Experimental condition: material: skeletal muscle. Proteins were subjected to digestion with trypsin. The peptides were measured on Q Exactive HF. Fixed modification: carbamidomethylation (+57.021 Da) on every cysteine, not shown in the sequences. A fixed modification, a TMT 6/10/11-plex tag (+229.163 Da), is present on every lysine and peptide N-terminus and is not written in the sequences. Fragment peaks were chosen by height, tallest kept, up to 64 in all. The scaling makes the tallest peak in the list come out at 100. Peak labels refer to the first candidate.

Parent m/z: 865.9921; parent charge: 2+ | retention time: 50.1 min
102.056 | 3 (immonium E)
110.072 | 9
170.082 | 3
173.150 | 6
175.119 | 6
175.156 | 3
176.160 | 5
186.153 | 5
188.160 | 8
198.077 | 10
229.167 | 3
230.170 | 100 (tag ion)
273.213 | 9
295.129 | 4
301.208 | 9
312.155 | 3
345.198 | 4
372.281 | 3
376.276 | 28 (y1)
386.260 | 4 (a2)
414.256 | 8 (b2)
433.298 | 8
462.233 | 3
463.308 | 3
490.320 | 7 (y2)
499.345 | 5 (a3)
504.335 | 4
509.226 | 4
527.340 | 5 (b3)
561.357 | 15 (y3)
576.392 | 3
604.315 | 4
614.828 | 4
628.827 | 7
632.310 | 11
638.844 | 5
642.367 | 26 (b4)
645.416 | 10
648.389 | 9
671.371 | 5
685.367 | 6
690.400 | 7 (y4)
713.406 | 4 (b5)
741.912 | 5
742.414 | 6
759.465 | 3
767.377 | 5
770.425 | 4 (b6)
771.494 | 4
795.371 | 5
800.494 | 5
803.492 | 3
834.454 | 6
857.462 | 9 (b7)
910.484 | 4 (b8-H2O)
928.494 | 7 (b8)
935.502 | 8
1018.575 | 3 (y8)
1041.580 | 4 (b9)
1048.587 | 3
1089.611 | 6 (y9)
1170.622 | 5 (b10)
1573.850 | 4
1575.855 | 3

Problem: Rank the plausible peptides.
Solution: PSLDAGSAIEANK [very high, 99%]